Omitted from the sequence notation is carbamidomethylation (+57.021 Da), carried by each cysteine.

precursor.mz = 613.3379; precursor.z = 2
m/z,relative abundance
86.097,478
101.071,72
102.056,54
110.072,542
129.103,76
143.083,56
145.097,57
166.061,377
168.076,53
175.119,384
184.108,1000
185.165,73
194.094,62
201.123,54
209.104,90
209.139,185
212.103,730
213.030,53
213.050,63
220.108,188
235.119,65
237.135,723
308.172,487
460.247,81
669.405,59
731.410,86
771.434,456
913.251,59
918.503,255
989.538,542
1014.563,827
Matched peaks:
175.119: y1 +R
460.247: y4 +GID
771.434: y7 +PLT
918.503: y8 +F
989.538: y9 +A
237.135: b2 +VH
308.172: b3 +A
209.139: a2
209.104: internal HA
86.097: Imm-L/I
110.072: Imm-H
First choice: VHAFPLTGIDR
Confidence: secure
Intensity explained: 51%; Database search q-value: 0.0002; Order not fixed by the main ion series: V1-H2, P5-T7, G8-D10

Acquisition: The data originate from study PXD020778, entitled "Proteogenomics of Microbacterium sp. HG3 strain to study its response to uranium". Sample from Microbacterium sp. Sample details: strain: HG3. The proteins had been digested by trypsin. Acquisition instrument: Q Exactive HF.